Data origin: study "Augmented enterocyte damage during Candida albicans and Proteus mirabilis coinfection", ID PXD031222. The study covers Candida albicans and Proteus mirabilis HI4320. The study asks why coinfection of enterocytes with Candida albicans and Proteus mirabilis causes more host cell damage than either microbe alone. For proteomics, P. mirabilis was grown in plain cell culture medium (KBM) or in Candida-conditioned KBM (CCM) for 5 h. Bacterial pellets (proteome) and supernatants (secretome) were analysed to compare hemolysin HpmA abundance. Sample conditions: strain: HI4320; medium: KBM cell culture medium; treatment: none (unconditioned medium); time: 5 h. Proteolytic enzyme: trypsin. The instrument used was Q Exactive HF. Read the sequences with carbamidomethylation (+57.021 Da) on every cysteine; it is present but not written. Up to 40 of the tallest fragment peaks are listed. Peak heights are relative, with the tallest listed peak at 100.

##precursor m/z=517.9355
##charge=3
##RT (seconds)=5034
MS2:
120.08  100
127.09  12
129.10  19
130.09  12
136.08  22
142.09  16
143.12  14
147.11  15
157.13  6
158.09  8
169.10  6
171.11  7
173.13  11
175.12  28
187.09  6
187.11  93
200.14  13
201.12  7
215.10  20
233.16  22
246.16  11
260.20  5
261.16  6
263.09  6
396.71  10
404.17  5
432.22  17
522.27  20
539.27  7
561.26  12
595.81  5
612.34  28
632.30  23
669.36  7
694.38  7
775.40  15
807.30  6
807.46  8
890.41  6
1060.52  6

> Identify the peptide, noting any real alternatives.
DVFLGLDNRPYSR
Confidence: 99%
Alternatives: -

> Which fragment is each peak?
y1 175.12, y4 522.27, y6 2+ 396.71, y9 2+ 539.27, y10 2+ 595.81, y11 2+ 669.36, b2 215.10, y1-NH3 158.09, y7-NH3 890.41, y9-NH3 1060.52, a2 187.11, internal LG-CO 143.12, internal LG 171.11, internal FL-CO 233.16, internal FL 261.16, imm. F 120.08, imm. Y 136.08

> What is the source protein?
Alanine--tRNA ligase (alaS, B4EUV7, Proteus mirabilis), residues 49 to 61.

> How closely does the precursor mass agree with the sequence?
The theoretical m/z is 517.9353, which gives an error of +0.3 ppm.